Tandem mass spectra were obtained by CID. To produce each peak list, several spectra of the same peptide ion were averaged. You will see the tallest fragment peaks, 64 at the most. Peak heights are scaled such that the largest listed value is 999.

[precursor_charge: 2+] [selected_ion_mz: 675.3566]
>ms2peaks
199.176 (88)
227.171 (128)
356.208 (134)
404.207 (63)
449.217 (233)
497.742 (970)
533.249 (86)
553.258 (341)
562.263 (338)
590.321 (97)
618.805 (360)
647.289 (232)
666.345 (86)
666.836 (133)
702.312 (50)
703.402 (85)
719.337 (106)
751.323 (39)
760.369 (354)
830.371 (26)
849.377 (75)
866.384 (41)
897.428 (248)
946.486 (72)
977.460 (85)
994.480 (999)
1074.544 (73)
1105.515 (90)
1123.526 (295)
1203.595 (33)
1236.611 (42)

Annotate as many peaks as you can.
199.176 (a2); 227.171 (b2); 356.208 (b3); 404.207 (y3); 449.217 (y7 2+); 497.742 (y8 2+); 533.249 (y4); 553.258 (y9-H2O 2+); 562.263 (y9 2+); 590.321 (b5); 618.805 (y10 2+); 647.289 (y5); 666.345 (precursor-H2O 2+); 666.836 (precursor-NH3 2+); 703.402 (b6); 719.337 (internal-PHLNEQ); 760.369 (y6); 897.428 (y7); 946.486 (b8); 977.460 (y8-NH3); 994.480 (y8); 1074.544 (b9); 1105.515 (y9-H2O); 1123.526 (y9); 1203.595 (b10); 1236.611 (y10)

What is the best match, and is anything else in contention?
ILEPHLNEQEK
Confidence: 99%

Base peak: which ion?
The peak at m/z 994.480 belongs to y8, i.e. the last 8 residues (PHLNEQEK), charge 1+.